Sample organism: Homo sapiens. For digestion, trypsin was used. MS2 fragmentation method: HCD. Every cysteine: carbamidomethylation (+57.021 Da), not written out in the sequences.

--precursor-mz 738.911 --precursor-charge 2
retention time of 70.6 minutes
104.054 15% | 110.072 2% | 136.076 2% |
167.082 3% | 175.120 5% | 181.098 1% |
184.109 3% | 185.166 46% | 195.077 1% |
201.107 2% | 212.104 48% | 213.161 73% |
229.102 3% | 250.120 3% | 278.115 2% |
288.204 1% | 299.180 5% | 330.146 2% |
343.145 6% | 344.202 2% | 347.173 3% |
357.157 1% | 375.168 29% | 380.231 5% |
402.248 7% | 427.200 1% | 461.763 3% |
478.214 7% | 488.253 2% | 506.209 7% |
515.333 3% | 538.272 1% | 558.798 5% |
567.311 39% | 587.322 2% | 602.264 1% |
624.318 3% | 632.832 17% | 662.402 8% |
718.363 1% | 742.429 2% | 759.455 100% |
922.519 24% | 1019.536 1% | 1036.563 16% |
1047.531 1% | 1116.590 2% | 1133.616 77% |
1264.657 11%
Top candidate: LVMPNYPFINIR, near certain, 99%
Modifications: none
Chemical formula: C70H109N17O16S
Intensity explained: 95%
Backbone bonds with an ion: 10 of 11
Species: Homo sapiens
Measured neutral mass: 1475.807 Da
Order taken from the database: L1-V2
Annotated peaks:
y(6): 759.455
y(9): 1133.616
b(2): 213.161
internal PN: 212.104
a(2): 185.166
y(9)++: 567.311
internal PNY: 375.168
y(7): 922.519
y(10)++: 632.832
y(8): 1036.563
immonium M: 104.054
y(10): 1264.657
y(5): 662.402
y(3): 402.248
internal MPNY: 506.209
internal MPN: 343.145
y(9)-NH3++: 558.798
y(6)++: 380.231
y(1): 175.120
y(4): 515.333
y(7)++: 461.763
internal NY-CO: 250.120
internal MP: 229.102
internal PN-CO: 184.109
y(10)-NH3++: 624.318
immonium Y: 136.076
b(3): 344.202
y(9)-NH3: 1116.590
internal MP-CO: 201.107
internal NY: 278.115
y(6)-NH3: 742.429
y(2): 288.204
y(8)-NH3: 1019.536
b(6): 718.363
b(5)-NH3: 538.272